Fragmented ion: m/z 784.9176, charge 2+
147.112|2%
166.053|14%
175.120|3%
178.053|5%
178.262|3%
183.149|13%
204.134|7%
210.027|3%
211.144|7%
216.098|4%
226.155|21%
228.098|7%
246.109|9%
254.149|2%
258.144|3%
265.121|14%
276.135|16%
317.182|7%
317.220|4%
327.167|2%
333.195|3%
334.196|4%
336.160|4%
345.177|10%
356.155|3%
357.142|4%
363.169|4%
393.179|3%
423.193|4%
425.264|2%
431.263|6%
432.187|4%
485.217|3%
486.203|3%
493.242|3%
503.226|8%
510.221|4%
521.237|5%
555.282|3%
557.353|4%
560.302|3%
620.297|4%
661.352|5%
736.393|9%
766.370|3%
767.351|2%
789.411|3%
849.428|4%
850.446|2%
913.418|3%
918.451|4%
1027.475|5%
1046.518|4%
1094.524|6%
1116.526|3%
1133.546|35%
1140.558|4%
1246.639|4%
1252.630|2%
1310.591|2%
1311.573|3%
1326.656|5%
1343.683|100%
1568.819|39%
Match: PKPISQEQTENLGK - 99%
Molecular formula: C67H113N19O24; Monoisotopic mass: 1567.8206 Da; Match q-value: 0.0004; Protein match: Ubiquitin carboxyl-terminal hydrolase 26 (Usp26, Q99MX1); Measured neutral mass: 1567.821 Da; Stretches of unproven order: none
Interpreted peaks: y1 = 147.112, int. PI-CO = 183.149, y2 = 204.134, int. PI = 211.144, int. SQ = 216.098, b2 = 226.155, y3 = 317.220, y4 = 431.263, int. PISQE = 555.282, y5 = 560.302, y6 = 661.352, y13^2 = 736.393, y7 = 789.411, y8 = 918.451, y9 = 1046.518, y10-NH3 = 1116.526, y10 = 1133.546, y11 = 1246.639, b11 = 1252.630, y12-NH3 = 1326.656, y12 = 1343.683

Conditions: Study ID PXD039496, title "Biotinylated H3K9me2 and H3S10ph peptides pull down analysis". Organism(s): Mus musculus. Conditions of this sample: strain: EGFP-SSC cell line; material: spermatogonial stem cell lysate; treatment: H3K9me2 peptide bait; time: 48 h differentiation co-culture; extract: biotin-streptavidin peptide pull-down, on-bead digest. The digest was prepared with trypsin. Data were collected on Orbitrap Fusion Lumos. Fragments with a clear isotope pattern were recalculated as singly charged ions.